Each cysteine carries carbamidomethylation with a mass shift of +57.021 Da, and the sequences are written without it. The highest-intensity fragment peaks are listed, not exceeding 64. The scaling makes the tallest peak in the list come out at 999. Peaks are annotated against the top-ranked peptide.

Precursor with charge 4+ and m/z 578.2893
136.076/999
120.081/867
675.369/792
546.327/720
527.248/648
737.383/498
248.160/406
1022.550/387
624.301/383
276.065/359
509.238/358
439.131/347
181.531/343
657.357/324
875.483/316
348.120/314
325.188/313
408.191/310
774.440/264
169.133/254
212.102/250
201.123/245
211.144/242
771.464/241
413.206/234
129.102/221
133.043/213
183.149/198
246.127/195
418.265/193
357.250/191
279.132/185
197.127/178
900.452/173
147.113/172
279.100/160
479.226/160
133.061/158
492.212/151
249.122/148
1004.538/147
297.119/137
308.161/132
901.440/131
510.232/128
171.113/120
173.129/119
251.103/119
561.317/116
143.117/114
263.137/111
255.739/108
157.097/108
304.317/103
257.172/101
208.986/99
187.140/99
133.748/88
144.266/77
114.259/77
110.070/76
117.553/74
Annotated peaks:
147.113  y1 +K
248.160  y2 +T
418.265  y4 +GL
546.327  y6 +GA
675.369  y7 +E
774.440  y8 +V
875.483  y9 +T
1022.550  y10 +F
212.102  b2 +NP
325.188  b3 +L
527.248  b5 +SD
624.301  b6 +P
737.383  b7 +L
900.452  b8 +Y
129.102  y1-18
201.123  y4-17(2+)
657.357  y7-18
1004.538  y10-18
308.161  b3-17
509.238  b5-18
143.117  internal GL-28
171.113  internal GL
183.149  internal PL-28
211.144  internal PL
249.122  internal FT
251.103  internal YD-28
276.065  internal DC
279.100  internal YD
413.206  internal PLSD
439.131  internal YDC
120.081  immonium F
133.043  immonium C(cam)
136.076  immonium Y
Match: NPLSDPLYDCIFTVEGAGLTK - 98%
PTMs: only the fixed ones; Molecular formula: C103H160N24O34S; Monoisotopic mass: 2309.1249 Da; Mass error: +1.4 ppm; Cleavages seen: 14 of 20; Protein match: Protein-glutamine gamma-glutamyltransferase 2 (Tgm2, P21981); Species: Mus musculus; Neutral mass: 2309.128 Da

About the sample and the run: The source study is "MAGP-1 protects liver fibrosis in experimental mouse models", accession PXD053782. Species sampled: Mus musculus. The digestion used trypsin. Recorded with HCD fragmentation (instrument: LTQ Orbitrap Elite).